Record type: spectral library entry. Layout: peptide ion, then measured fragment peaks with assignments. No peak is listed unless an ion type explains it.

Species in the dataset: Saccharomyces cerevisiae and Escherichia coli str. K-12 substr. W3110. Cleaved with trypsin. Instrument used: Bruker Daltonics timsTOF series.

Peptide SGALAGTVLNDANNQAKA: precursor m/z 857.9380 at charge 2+
```
329.1832/229 "b4"
400.2187/267 "b5"
439.2240/104 "b6-H2O"
457.2373/219 "b6"
530.2885/373 "a7"
540.2740/631 "b7-H2O"
558.2848/415 "b7"
639.3462/898 "b8-H2O"
645.3289/166 "y6"
657.3571/928 "b8"
716.3555/181 "y7"
770.4413/237 "b9"
831.3973/303 "y8"
945.4371/849 "y9"
1058.5189/992 "y10"
1157.5945/585 "y11"
1315.6544/999 "y13"
1386.7073/497 "y14"
```
How sure: 99%